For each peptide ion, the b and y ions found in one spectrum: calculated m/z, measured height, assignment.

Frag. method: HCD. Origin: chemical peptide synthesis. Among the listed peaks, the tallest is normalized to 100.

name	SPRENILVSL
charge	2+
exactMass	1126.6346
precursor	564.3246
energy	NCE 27
909.52 ... 100 b8; 219.13 ... 81 y2; 810.45 ... 77 b7; 697.36 ... 43 b6; 405.73 ... 25 b7++
132.10 ... 20 y1; 996.55 ... 16 b9; 498.78 ... 11 b9++; 455.26 ... 10 b8++; 349.19 ... 9 b6++
318.20 ... 9 y3; 584.28 ... 6 b5
END

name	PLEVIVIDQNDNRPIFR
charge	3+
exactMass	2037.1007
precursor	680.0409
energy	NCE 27
914.49 ... 100 y15++; 800.43 ... 87 y13++; 743.89 ... 78 y12++; 849.97 ... 55 y14++; 340.19 ... 53 b3
211.14 ... 52 b2; 439.26 ... 36 b4; 694.36 ... 35 y11++; 971.03 ... 29 y16++; 580.30 ... 21 y9++
552.34 ... 19 b5; 637.82 ... 14 y10++; 401.74 ... 12 y6++; 651.41 ... 6 b6; 802.47 ... 5 y6
175.12 ... 4 y1; 532.32 ... 3 y4; 764.49 ... 3 b7; 516.27 ... 2 y8++
END

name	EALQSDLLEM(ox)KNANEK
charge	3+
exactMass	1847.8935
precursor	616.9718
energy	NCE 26
704.34 ... 100 y12++; 768.37 ... 44 y13++; 824.91 ... 23 y14++; 660.83 ... 16 y11++; 201.09 ... 10 b2
603.31 ... 10 y10++; 546.77 ... 8 y9++; 490.23 ... 6 y8++; 860.43 ... 4 y15++; 147.11 ... 4 y1
425.71 ... 4 y7++; 979.45 ... 3 y8; 850.41 ... 3 y7; 314.17 ... 2 b3; 575.28 ... 2 y5
703.37 ... 2 y6; 461.24 ... 1 y4; 442.23 ... 1 b4; 352.19 ... 1 y6++
END

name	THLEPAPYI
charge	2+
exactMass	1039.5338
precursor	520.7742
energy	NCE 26
649.33 ... 100 b6; 392.22 ... 34 y3; 909.45 ... 33 b8; 373.70 ... 25 b7++; 481.24 ... 20 b4
132.10 ... 18 y1; 295.17 ... 7 y2; 352.20 ... 6 b3; 239.11 ... 6 b2; 325.17 ... 5 b6++
578.29 ... 3 b5; 746.38 ... 3 b7; 560.31 ... 2 y5; 289.65 ... 2 b5++; 455.23 ... 1 b8++
END

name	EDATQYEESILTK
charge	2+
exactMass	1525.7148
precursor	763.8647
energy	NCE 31
982.51 ... 100 y8; 245.08 ... 55 b2; 819.45 ... 55 y7; 361.24 ... 52 y3; 248.16 ... 45 y2
561.36 ... 30 y5; 690.40 ... 30 y6; 316.11 ... 29 b3; 1110.57 ... 29 y9; 147.11 ... 25 y1
1211.62 ... 19 y10; 417.16 ... 15 b4; 474.33 ... 12 y4; 545.22 ... 8 b5; 1282.65 ... 5 y11
708.28 ... 4 b6; 606.31 ... 2 y10++; 555.79 ... 2 y9++
END

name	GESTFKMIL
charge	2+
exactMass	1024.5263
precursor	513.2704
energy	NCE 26
132.10 ... 100 y1; 894.44 ... 51 b8; 781.35 ... 45 b7; 839.47 ... 37 y7; 187.07 ... 37 b2
245.19 ... 20 y2; 504.32 ... 17 y4; 651.39 ... 10 y5; 752.44 ... 9 y6; 650.31 ... 8 b6
END

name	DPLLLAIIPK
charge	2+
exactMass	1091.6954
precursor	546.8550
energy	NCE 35
244.17 ... 100 y2; 326.17 ... 54 b3; 654.45 ... 34 y6; 213.09 ... 30 b2; 767.54 ... 28 y7
147.11 ... 27 y1; 439.26 ... 10 b4; 541.37 ... 10 y5; 623.38 ... 8 b6
END

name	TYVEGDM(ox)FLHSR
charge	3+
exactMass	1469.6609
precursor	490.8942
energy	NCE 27
603.78 ... 100 y10++; 554.25 ... 55 y9++; 265.12 ... 46 b2; 489.73 ... 41 y8++; 399.21 ... 30 y3
262.15 ... 19 y2; 978.45 ... 17 y8; 512.29 ... 14 y4; 659.36 ... 12 y5; 685.31 ... 8 y11++
403.70 ... 8 y6++; 364.19 ... 7 b3; 1107.49 ... 6 y9; 175.12 ... 5 y1; 806.40 ... 5 y6
461.22 ... 4 y7++; 921.42 ... 3 y7; 330.18 ... 1 y5++; 200.11 ... 1 y3++
END

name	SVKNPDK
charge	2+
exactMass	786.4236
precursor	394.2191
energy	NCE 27
601.33 ... 100 y5; 359.19 ... 41 y3; 473.24 ... 34 y4; 147.11 ... 26 y1; 301.17 ... 25 y5++
187.11 ... 22 b2; 429.25 ... 19 b4; 350.70 ... 13 y6++; 641.33 ... 11 b6; 262.14 ... 6 y2
315.20 ... 5 b3; 700.40 ... 4 y6; 526.30 ... 1 b5
END

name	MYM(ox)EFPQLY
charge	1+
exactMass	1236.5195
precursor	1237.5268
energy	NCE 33
520.28 ... 100 y4; 571.19 ... 55 b4; 442.15 ... 45 b3; 182.08 ... 21 y1; 667.34 ... 14 y5
718.26 ... 12 b5; 295.11 ... 12 b2; 423.22 ... 11 y3; 815.31 ... 11 b6; 295.17 ... 10 y2
END

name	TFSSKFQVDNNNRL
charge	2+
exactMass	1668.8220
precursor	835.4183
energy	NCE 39
1119.55 ... 100 y9; 630.33 ... 99 y5; 972.49 ... 69 y8; 249.12 ... 63 b2; 844.43 ... 44 y7
745.36 ... 41 y6; 1421.71 ... 27 y12; 1247.65 ... 15 y10; 1334.68 ... 13 y11; 698.35 ... 13 b6
336.16 ... 12 b3; 516.29 ... 11 y4; 402.25 ... 9 y3; 288.20 ... 6 y2; 551.28 ... 4 b5
624.33 ... 3 y10++; 423.19 ... 3 b4; 826.41 ... 2 b7; 667.84 ... 2 y11++
END

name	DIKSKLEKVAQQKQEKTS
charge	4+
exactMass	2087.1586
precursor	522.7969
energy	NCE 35
620.69 ... 100 y16+++; 207.10 ... 47 y2; 577.99 ... 43 y15+++; 106.05 ... 33 y1; 573.81 ... 22 y10++
628.03 ... 21 b16+++; 229.12 ... 20 b2; 524.28 ... 19 y9++; 335.19 ... 17 y3; 592.29 ... 17 y5
637.86 ... 13 y11++; 464.24 ... 12 y4; 720.39 ... 11 y6; 702.38 ... 11 y12++; 685.42 ... 10 b6
471.78 ... 9 b8++; 521.32 ... 9 b9++; 585.33 ... 8 b15+++; 661.71 ... 8 b17+++; 620.87 ... 8 b11++
548.98 ... 8 y14+++; 758.92 ... 8 y13++; 866.48 ... 8 y15++; 360.70 ... 7 y6++; 357.21 ... 7 b3
444.25 ... 7 b4; 499.63 ... 7 b13+++; 506.28 ... 6 y13+++; 684.90 ... 6 b12++; 556.84 ... 6 b10++
814.47 ... 5 b7; 748.94 ... 4 b13++; 848.45 ... 4 y7; 343.22 ... 4 b6++; 822.97 ... 4 y14++
425.57 ... 3 y11+++; 488.76 ... 3 y8++; 542.32 ... 3 b14+++; 424.73 ... 2 y7++; 1047.54 ... 2 y9
296.65 ... 2 y5++; 407.74 ... 2 b7++; 456.93 ... 2 b12+++
END

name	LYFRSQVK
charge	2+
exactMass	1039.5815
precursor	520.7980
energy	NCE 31
764.44 ... 100 y6; 795.41 ... 79 b6; 894.48 ... 63 b7; 147.11 ... 56 y1; 927.50 ... 56 y7
464.26 ... 44 y7++; 277.15 ... 23 b2; 246.18 ... 19 y2; 617.37 ... 11 y5; 382.72 ... 9 y6++
398.21 ... 8 b6++; 461.27 ... 7 y4; 667.36 ... 7 b5; 580.32 ... 7 b4; 447.75 ... 1 b7++
END